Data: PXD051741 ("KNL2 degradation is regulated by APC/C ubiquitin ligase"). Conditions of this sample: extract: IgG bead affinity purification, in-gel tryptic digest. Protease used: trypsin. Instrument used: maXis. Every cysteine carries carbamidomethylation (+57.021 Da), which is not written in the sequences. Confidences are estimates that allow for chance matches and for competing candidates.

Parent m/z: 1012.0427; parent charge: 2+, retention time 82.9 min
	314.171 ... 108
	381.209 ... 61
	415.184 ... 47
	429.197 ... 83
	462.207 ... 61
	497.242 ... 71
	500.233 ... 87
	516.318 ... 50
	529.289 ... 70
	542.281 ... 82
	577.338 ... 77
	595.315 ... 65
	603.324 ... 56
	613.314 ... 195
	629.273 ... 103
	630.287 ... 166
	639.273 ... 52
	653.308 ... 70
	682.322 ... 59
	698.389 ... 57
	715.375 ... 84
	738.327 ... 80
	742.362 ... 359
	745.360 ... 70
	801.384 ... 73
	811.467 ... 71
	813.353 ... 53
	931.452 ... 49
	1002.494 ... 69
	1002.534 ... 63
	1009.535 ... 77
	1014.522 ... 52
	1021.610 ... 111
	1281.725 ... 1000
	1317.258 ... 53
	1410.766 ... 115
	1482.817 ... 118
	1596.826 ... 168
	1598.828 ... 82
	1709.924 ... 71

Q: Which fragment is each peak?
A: [(381.209, "y3"), (698.389, "y6"), (811.467, "y7"), (1021.610, "y9"), (1281.725, "y11"), (1410.766, "y12"), (1596.826, "y14"), (1709.924, "y15"), (314.171, "b3"), (542.281, "b5"), (613.314, "b6"), (742.362, "b7"), (595.315, "b6-H2O"), (429.197, "int. LDAE")]

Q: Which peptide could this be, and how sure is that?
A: EAILDAEPYPILGLFSFK, confident